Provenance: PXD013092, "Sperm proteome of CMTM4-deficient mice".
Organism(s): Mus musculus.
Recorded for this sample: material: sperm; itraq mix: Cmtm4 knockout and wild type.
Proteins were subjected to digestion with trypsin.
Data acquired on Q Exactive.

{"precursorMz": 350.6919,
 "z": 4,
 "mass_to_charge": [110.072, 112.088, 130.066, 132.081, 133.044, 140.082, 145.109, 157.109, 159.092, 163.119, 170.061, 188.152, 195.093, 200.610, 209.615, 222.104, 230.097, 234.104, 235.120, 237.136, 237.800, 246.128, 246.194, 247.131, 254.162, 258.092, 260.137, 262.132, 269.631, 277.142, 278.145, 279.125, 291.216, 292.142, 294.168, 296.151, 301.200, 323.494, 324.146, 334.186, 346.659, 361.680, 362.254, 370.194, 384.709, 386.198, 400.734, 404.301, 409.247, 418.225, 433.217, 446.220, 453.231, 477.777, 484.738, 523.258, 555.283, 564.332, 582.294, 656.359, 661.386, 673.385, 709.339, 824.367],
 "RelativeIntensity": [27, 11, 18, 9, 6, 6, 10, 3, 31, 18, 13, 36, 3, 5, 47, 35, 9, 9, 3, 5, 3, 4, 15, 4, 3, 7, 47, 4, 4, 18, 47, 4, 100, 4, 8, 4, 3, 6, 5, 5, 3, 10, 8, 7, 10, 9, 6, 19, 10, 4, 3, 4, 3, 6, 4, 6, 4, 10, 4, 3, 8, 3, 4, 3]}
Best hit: [iTRAQ4plex]-DWHRPC[Carbamidomethyl]LK[iTRAQ4plex] (confidence 0.99)
Chemical formula: C57[13C]6H98N18[15N]2O14S | Calculated mass: 1398.7434 Da | Matched intensity: 44% | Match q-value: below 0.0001
Fragment annotation: [(291.216, "y1"), (260.137, "b1"), (159.092, "imm. W"), (110.072, "imm. H"), (404.301, "y2"), (112.088, "imm. R-17"), (361.680, "b4-17^2"), (145.109, "tag ion"), (409.247, "y5^2"), (564.332, "y3"), (661.386, "y4"), (370.194, "b4^2"), (133.044, "imm. C(cam)"), (477.777, "y6^2"), (400.734, "y5-17^2"), (446.220, "b2"), (247.131, "b4^3"), (555.283, "b7^2"), (292.142, "b3^2"), (418.225, "a2")]